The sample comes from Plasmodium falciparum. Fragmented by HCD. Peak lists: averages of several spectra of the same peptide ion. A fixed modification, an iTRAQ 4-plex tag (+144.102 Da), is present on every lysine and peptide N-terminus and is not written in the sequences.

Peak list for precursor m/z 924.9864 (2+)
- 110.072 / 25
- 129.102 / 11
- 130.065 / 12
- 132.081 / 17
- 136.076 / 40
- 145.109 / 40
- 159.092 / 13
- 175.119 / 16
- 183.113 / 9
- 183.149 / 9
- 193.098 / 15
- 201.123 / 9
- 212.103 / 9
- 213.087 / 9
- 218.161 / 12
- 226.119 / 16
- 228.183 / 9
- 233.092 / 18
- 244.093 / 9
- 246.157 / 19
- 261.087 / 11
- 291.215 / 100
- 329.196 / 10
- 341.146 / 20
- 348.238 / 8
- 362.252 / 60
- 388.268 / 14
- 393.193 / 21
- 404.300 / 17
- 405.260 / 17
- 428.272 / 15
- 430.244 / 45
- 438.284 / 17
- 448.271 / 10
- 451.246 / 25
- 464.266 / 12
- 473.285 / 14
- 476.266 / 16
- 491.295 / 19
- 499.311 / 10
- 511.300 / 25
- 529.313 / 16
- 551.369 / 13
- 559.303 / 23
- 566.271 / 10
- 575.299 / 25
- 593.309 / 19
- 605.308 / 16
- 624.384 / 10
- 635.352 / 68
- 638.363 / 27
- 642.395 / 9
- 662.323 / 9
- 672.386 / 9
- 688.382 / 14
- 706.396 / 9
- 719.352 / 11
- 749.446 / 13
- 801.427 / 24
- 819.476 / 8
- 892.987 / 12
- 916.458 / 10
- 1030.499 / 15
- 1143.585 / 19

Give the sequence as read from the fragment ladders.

With a charge of 2+, the precursor at m/z 924.9864 amounts to 1847.958 Da as a neutral molecule.

y ladder, starting at 19.018 for water plus a proton, read from the C-terminus:
y1 291.215: +272.197 = K(+144.10)
y2 362.252: +71.037 = A
y3 491.295: +129.043 = E
y4 638.363: +147.068 = F
y5 801.427: +163.064 = Y
y6 916.458: +115.031 = D
y7 1030.499: +114.041 = N
y8 1143.585: +113.086 = L/I
How far from the last y ion to MH+? 705.38 = a stretch that the mass alone does not identify

The b series is read from the N-terminus and starts from a proton (1.007):
b1 246.157: +245.150 = T with the terminal +144.10
b2 393.193: +147.036 = M(+15.99)
b4 593.309: +200.116 = possibly L/I + S, or T + V (order not shown)
b5 706.396: +113.087 = L/I
b6 819.476: +113.080 = L/I

These steps get as far as TM[+15.9949]<gap 200.116>LLNDYFEAK, leaving the gaps open. Mass does not tell L from I, so L stands for either.

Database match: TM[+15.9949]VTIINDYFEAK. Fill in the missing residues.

- VT: calculated 200.116, observed 200.116
Calculated mass 1847.958 Da; observed 1847.958 Da.

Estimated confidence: confident, 99%
Interpreted peaks: imm(Y) at 136.076, cleaved tag at 145.109, a_1 at 218.161, b_1 at 246.157, y_1 at 291.215, b_2-CH4SO at 329.196, y_2 at 362.252, b_2 at 393.193, a_3 at 464.266, y_3-H2O at 473.285, y_3 at 491.295, b_4-CH4SO at 529.313, b_4-H2O at 575.299, b_4 at 593.309, y_4 at 638.363, b_5-CH4SO at 642.395, b_5-H2O at 688.382, b_5 at 706.396, y_5 at 801.427, b_6 at 819.476, p-CH4SO^2+ at 892.987, y_6 at 916.458, y_7 at 1030.499, y_8 at 1143.585